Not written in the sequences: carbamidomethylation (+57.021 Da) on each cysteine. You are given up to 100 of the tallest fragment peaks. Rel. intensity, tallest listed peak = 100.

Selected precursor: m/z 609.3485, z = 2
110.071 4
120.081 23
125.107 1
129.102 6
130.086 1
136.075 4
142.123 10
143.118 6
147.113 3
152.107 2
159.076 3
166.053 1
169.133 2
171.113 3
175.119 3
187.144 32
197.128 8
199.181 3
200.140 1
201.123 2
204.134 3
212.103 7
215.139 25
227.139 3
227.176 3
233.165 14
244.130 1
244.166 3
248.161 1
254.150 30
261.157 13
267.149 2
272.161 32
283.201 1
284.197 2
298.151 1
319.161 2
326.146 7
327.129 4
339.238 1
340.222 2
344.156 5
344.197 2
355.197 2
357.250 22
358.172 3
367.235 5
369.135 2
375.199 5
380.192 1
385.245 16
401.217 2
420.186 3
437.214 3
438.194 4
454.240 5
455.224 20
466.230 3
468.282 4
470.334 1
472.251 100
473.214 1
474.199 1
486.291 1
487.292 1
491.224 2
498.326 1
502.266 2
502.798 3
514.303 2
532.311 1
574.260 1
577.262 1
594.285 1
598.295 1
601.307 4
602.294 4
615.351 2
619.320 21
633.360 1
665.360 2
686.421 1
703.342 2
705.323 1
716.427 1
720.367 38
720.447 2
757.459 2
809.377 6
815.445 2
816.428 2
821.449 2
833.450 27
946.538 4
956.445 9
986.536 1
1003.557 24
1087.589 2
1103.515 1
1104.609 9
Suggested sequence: ITGLITFPNNK [0.99]
PTMs: none
Formula: C56H92N14O16
Calculated mass: 1216.6816 Da
Precursor mass error: +0.7 ppm
Share of listed intensity explained: 78%
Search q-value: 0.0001
Precursor neutral mass: 1216.682 Da
Residues the ladder does not order: none
What each peak is:
m/z 120.08: imm. F
m/z 129.10: y(1)-H2O
m/z 130.09: y(1)-NH3
m/z 143.12: int(GL-CO)
m/z 147.11: y(1)
m/z 159.08: int(TG)
m/z 171.11: int(GL)
m/z 187.14: a(2)
m/z 197.13: b(2)-H2O
m/z 199.18: int(LI-CO)
m/z 212.10: int(PN)
m/z 215.14: b(2)
m/z 227.18: int(LI)
m/z 244.13: y(2)-NH3
m/z 244.17: a(3)
m/z 254.15: b(3)-H2O
m/z 261.16: y(2)
m/z 272.16: b(3)
m/z 284.20: int(GLI)
m/z 326.15: int(PNN)
m/z 357.25: a(4)
m/z 358.17: y(3)-NH3
m/z 367.24: b(4)-H2O
m/z 375.20: y(3)
m/z 385.25: b(4)
m/z 454.24: y(4)-H2O
m/z 455.22: y(4)-NH3
m/z 470.33: a(5)
m/z 472.25: y(4)
m/z 473.21: int(FPNN)
m/z 498.33: b(5)
m/z 602.29: y(5)-NH3
m/z 619.32: y(5)
m/z 703.34: y(6)-NH3
m/z 720.37: y(6)
m/z 815.45: y(7)-H2O
m/z 816.43: y(7)-NH3
m/z 833.45: y(7)
m/z 946.54: y(8)
m/z 986.54: y(9)-NH3
m/z 1003.56: y(9)
m/z 1104.61: y(10)
Probable co-eluting peptide: LFFSQQFDGK/2 at m/z 608.80, with y(2) 204.13, y(3) 319.16, y(4) 466.23, y(5) 594.29, y(7) 809.38, y(8) 956.45, y(9) 1103.52

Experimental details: Peptides were produced with trypsin as the protease. Instrument = Orbitrap Exploris 480; fragmentation = HCD.